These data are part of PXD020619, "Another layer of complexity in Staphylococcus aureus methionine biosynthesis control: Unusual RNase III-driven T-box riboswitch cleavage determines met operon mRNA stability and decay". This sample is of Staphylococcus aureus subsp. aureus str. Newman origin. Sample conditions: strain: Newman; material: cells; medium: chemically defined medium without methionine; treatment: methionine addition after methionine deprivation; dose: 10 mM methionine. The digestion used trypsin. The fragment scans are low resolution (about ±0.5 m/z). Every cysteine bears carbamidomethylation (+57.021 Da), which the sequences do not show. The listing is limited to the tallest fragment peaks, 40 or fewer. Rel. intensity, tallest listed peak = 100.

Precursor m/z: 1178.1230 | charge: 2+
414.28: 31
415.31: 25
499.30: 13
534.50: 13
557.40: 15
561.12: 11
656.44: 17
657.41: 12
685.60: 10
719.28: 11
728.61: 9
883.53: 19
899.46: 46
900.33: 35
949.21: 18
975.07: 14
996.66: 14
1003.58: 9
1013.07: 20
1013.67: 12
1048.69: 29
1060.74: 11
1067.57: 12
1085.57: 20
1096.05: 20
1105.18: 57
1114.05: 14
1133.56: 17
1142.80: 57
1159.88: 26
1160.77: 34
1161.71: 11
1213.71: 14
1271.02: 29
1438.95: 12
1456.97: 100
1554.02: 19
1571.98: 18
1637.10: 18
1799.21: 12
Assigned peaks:
| m/z | ion |
|---|---|
| 1142.80 | y(10)+ |
| 1271.02 | y(11)+ |
| 1456.97 | y(13)+ |
| 1571.98 | y(14)+ |
| 1799.21 | y(16)+ |
| 557.40 | b(5)+ |
| 656.44 | b(6)+ |
| 899.46 | b(8)+ |
| 1085.57 | b(10)+ |
| 1213.71 | b(11)+ |
| 1637.10 | b(15)+ |
| 1048.69 | b(19)++ |
| 1105.18 | b(20)++ |
| 1438.95 | y(13)-H2O+ |
| 1554.02 | y(14)-H2O+ |
| 1067.57 | b(10)-H2O+ |
| 414.28 | a(4)+ |
Candidates:
1) ALQEDVKDGEKPVNLSKDEIK - 0.90
Modified residues: none
Chemical formula: C101H171N27O37
Calculated mass: 2354.2329 Da
Error: -0.6 ppm
Explained intensity: 57%
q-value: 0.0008
Organism: Staphylococcus aureus